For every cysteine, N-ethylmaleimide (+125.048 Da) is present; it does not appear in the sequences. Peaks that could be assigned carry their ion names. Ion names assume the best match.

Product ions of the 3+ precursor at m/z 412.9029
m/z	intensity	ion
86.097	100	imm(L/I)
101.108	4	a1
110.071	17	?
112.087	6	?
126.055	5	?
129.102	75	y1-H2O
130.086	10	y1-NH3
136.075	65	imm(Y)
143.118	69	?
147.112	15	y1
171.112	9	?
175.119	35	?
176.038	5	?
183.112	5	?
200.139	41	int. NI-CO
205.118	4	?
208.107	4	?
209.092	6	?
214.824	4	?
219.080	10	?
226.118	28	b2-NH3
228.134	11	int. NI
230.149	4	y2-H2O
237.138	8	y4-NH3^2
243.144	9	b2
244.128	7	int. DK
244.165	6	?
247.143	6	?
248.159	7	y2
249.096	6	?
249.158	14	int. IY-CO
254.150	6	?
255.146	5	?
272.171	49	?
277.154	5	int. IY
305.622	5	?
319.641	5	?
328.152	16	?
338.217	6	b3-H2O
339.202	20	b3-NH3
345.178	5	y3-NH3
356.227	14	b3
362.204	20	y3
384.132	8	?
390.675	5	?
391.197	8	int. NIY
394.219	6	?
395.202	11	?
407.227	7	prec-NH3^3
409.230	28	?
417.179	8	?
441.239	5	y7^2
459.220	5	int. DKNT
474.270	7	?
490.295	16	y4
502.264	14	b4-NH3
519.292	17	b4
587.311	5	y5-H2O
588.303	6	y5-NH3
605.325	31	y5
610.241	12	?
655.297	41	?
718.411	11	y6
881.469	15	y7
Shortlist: {"KNIYIDKNTK": "99%"}
Formula: C55H93N15O17
Mass error: -0.4 ppm
Backbone bonds with an ion: 8 of 9
Protein's organism: Rattus norvegicus
Observed mass: 1235.687 Da
Order not fixed by the main ion series: K1-N2

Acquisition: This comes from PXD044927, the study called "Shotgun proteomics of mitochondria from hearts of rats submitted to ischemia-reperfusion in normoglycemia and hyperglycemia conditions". Sample from Rattus norvegicus. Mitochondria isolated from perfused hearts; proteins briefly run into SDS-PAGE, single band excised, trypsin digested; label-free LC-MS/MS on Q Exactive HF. Recorded for this sample: material: cardiac mitochondria; treatment: ex vivo ischemia-reperfusion; medium: hyperglycemic Krebs-Henseleit buffer. Peptides were generated by digestion with trypsin. Note that the instrument was Q Exactive HF.